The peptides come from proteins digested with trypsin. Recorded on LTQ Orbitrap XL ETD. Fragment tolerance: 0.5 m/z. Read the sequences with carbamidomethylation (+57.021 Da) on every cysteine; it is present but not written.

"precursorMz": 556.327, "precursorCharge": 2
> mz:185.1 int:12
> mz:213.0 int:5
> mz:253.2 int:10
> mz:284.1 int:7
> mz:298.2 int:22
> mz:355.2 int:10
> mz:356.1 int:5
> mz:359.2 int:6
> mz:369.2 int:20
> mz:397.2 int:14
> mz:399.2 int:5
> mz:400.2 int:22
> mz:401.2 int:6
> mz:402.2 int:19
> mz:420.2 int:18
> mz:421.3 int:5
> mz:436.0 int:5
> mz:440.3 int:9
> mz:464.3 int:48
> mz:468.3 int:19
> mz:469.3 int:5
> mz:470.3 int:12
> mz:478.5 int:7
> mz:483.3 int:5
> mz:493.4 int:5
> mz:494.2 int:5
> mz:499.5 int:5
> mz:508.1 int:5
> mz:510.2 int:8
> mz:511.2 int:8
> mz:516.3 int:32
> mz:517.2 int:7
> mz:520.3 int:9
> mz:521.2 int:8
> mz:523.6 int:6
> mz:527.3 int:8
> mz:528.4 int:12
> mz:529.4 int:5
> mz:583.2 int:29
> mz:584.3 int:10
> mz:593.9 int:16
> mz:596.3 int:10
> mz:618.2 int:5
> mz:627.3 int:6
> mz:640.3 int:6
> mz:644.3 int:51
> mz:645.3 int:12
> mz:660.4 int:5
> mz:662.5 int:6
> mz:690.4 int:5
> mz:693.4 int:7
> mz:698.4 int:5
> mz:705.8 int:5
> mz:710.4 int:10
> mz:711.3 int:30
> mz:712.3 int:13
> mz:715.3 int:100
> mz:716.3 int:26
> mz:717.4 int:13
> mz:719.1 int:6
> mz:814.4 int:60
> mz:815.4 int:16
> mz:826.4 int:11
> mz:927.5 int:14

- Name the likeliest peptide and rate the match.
  LAIVAQNPGTK, probability 99%

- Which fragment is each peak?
  m/z 715.3: y_7
m/z 814.4: y_8
m/z 644.3: y_6
m/z 464.3: y_9++
m/z 516.3: y_5
m/z 716.3: y_7 iso1
m/z 298.2: b_3
m/z 369.2: a_4
m/z 402.2: y_4
m/z 468.3: b_5
m/z 815.4: y_8 iso1
m/z 397.2: b_4
m/z 927.5: y_9
m/z 645.3: y_6 iso1
m/z 185.1: b_2
m/z 710.4: b_7
m/z 596.3: b_6
m/z 440.3: a_5
m/z 517.2: y_5 iso1
m/z 693.4: b_7-NH3
m/z 627.3: y_6-NH3
m/z 469.3: b_5 iso1

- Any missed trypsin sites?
  None were missed.